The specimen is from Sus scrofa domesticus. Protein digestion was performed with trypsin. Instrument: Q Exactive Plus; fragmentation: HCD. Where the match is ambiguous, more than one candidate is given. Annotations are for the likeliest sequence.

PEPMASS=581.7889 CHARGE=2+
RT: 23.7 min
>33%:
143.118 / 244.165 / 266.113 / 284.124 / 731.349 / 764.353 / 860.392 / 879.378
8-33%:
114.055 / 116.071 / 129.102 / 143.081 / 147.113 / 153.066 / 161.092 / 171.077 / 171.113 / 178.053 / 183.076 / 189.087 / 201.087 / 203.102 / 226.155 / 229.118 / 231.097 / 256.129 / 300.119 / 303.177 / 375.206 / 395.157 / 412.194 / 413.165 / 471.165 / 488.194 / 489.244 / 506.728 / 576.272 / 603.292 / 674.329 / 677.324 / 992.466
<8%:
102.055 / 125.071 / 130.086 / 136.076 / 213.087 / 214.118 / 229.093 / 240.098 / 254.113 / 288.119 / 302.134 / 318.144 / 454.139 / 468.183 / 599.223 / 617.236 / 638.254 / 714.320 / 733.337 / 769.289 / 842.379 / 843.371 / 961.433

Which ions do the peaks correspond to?
b8 (731.35), y8 (879.38), b9 (860.39), a2 (143.12), y7 (764.35), y9 (992.47), b2 (171.11), y6 (677.32), y5 (576.27), b7 (674.33), y4 (489.24), y2 (303.18), b9-H2O (842.38), Imm-E (102.06)

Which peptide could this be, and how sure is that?
GIIDSTSGEQR
Probability correct: 99%
Next best: none

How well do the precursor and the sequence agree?
We calculate m/z 581.7886, so the error is +0.6 ppm.

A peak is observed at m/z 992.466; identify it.
Ion y9 is the peak at m/z 992.466: the last 9 residues (IDSTSGEQR), charge 1+.

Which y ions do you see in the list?
y2, y4, y5, y6, y7, y8 and y9.